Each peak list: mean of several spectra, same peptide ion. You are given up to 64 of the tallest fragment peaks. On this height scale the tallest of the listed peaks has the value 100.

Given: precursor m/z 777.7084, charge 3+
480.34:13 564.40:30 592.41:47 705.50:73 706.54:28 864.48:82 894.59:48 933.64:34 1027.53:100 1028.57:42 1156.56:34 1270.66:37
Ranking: {"ILN(+0.98)HLINNQNEYC(+57.02)MEVTPK": "more likely than not", "ILNHLINN(+0.98)QNEYC(+57.02)MEVTPK": "less likely", "ILNHLIN(+0.98)NQNEYC(+57.02)MEVTPK": "less likely"}
Positional isomers that this scan does not fully resolve.
Annotation, taking the likeliest candidate:
480.34 13 unknown
564.40 30 a_5
592.41 47 b_5
705.50 73 b_6
706.54 28 b_6 isotope
864.48 82 y_7
894.59 48 unknown
933.64 34 b_8
1027.53 100 y_8
1028.57 42 y_8 isotope
1156.56 34 y_9
1270.66 37 y_10

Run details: Biological source: Zea mays. The method of fragmentation was HCD. Low-resolution MS/MS; allow 0.5 m/z on fragment masses.